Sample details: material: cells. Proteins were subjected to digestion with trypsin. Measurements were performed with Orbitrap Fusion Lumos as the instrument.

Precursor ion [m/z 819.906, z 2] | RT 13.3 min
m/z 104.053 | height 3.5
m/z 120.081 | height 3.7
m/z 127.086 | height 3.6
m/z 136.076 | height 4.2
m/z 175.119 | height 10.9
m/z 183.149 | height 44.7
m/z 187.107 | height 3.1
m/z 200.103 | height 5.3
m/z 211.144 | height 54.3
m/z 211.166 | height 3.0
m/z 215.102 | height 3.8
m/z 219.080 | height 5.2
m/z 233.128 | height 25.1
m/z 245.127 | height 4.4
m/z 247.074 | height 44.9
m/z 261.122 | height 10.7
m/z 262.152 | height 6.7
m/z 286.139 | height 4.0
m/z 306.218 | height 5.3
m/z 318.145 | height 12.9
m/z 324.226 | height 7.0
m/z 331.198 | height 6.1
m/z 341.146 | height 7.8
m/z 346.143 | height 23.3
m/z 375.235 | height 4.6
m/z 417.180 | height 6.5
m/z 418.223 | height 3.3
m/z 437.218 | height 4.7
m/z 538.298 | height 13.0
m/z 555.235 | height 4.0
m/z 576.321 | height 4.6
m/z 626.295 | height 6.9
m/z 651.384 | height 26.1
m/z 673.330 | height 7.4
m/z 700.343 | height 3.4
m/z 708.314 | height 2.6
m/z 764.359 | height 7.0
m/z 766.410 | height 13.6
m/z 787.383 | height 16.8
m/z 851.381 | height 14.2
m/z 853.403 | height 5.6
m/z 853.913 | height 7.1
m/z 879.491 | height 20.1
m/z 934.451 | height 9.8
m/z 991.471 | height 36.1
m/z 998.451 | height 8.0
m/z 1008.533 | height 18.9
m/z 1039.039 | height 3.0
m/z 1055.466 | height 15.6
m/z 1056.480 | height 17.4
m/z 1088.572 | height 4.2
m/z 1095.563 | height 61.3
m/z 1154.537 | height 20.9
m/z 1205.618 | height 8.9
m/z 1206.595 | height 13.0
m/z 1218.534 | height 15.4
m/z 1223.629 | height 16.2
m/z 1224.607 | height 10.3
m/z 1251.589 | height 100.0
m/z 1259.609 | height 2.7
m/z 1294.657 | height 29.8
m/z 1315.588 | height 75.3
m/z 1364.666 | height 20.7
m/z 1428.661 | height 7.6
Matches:
#1 LPLPYGFSAM[+15.9949]QGWR (0.99)
PTMs: oxidation on M10
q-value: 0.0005
Measured neutral mass: 1637.797 Da
Order taken from the database: L1-P2, A9-Q11, G12-W13
Annotated peaks:
  1251.589 y(11)-CH4SO
  1315.588 y(11)
  211.144 b(2)
  183.149 a(2)
  991.471 y(9)-CH4SO
  1154.537 y(10)-CH4SO
  1364.666 y(12)-CH4SO
  787.383 y(7)-CH4SO
  1055.466 y(9)
  1218.534 y(10)
  851.381 y(7)
  318.145 int(PYG)
  175.119 y(1)
  934.451 y(8)-CH4SO
  998.451 y(8)
  1428.661 y(12)
  764.359 y(6)
  324.226 b(3)
  306.218 b(3)-H2O
  136.076 Y immonium
  120.081 F immonium
  104.053 M immonium
  418.223 y(3)